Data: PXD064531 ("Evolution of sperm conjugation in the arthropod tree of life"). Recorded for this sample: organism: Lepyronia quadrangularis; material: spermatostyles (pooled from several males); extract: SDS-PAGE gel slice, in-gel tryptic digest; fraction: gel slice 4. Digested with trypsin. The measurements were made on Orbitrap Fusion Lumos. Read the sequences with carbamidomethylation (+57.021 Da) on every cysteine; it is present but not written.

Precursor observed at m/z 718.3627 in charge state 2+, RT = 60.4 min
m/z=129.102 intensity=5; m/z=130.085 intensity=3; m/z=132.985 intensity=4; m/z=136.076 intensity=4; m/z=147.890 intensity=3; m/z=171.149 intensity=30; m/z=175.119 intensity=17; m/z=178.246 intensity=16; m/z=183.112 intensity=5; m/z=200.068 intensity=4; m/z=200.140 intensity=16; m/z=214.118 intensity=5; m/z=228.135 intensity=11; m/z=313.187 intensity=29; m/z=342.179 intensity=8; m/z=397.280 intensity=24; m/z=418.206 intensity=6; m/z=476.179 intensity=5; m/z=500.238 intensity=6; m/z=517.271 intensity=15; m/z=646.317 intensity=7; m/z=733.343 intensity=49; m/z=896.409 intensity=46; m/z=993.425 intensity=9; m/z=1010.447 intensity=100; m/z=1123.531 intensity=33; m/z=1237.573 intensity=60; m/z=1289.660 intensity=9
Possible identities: {"VVNLNYSEVQDR": "firm"}
Modifications: none
Molecular formula: C61H98N18O22
Error: +0.4 ppm
Cleavages seen: 9 of 11
Protein: Protein yippee-like (g.15810, A0A1B6EKJ4)
Location: 48-59
Precursor neutral mass: 1434.711 Da
Order not fixed by the main ion series: Q10-D11
Interpreted peaks:
136.076 → immonium Y
171.149 → a2+
175.119 → y1+
200.140 → int(NL-CO)
214.118 → int(VN)
228.135 → int(NL)
313.187 → b3+
418.206 → y3+
500.238 → y4-NH3+
517.271 → y4+
646.317 → y5+
733.343 → y6+
896.409 → y7+
993.425 → y8-NH3+
1010.447 → y8+
1123.531 → y9+
1237.573 → y10+